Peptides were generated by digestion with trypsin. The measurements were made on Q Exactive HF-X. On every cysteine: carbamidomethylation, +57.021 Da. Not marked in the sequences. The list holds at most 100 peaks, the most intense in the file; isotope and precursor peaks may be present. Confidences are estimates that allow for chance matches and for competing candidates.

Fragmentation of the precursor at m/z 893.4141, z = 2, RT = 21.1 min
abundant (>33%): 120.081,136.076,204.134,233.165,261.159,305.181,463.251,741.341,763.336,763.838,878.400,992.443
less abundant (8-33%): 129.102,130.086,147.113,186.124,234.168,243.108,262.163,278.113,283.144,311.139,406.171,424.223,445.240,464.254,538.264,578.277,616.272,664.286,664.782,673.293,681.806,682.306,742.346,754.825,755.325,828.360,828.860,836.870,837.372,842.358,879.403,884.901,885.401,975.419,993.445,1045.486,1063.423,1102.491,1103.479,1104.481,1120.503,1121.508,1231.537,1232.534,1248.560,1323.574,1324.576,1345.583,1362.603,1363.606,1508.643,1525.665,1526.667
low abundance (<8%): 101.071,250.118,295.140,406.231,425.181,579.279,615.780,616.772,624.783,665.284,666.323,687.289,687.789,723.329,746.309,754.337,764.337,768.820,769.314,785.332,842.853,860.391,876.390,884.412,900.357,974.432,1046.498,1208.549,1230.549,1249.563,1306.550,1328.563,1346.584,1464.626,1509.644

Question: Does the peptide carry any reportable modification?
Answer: No, there is none to report.

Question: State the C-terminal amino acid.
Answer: Lysine, i.e. K.

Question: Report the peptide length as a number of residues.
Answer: Its length is 15 residues.

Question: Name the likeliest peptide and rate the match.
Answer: IFYNQQNHYDGTTGK, confident, 99%

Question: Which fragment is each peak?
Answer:
101.071 immonium Q
120.081 immonium F
129.102 y1-H2O
130.086 y1-NH3
136.076 immonium Y
147.113 y1
186.124 y2-H2O
204.134 y2
233.165 a2
234.168 a2 M+1
243.108 internal NQ
250.118 internal YN-CO
261.159 b2
262.163 b2 M+1
278.113 internal YN
283.144 internal FY-CO
305.181 y3
311.139 internal FY
406.171 internal YNQ
406.231 y4
424.223 b3
425.181 internal FYN
445.240 y5-H2O
463.251 y5
464.254 y5 M+1
538.264 b4
578.277 y6
579.279 y6 M+1
615.780 y11-H2O²⁺
616.272 y11-NH3²⁺
616.772 y11-NH3²⁺ M+1
624.783 y11²⁺
666.323 b5
673.293 y12-NH3²⁺
681.806 y12²⁺
682.306 y12²⁺ M+1
723.329 y7-H2O
741.341 y7
742.346 y7 M+1
754.337 y13-H2O²⁺
754.825 y13-NH3²⁺
755.325 y13-NH3²⁺ M+1
763.336 y13²⁺
763.838 y13²⁺ M+1
764.337 y13²⁺ M+2
828.360 y14-NH3²⁺
828.860 y14-NH3²⁺ M+1
836.870 y14²⁺
837.372 y14²⁺ M+1
860.391 y8-H2O
878.400 y8
879.403 y8 M+1
884.412 prec-H2O²⁺
884.901 prec-NH3²⁺
885.401 prec-NH3²⁺ M+1
974.432 y9-H2O
975.419 y9-NH3
992.443 y9
993.445 y9 M+1
1045.486 b8
1046.498 b8 M+1
1102.491 y10-H2O
1103.479 y10-NH3
1104.481 y10-NH3 M+1
1120.503 y10
1121.508 y10 M+1
1208.549 b9
1230.549 y11-H2O
1231.537 y11-NH3
1232.534 y11-NH3 M+1
1248.560 y11
1249.563 y11 M+1
1306.550 b10-NH3
1323.574 b10
1324.576 b10 M+1
1345.583 y12-NH3
1346.584 y12-NH3 M+1
1362.603 y12
1363.606 y12 M+1
1464.626 b12-NH3
1508.643 y13-NH3
1509.644 y13-NH3 M+1
1525.665 y13
1526.667 y13 M+1

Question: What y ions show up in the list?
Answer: y1, y2, y3, y4, y5, y6, y7, y8, y9, y10, y11, y12, y13 and y14.

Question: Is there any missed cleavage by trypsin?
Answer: Zero.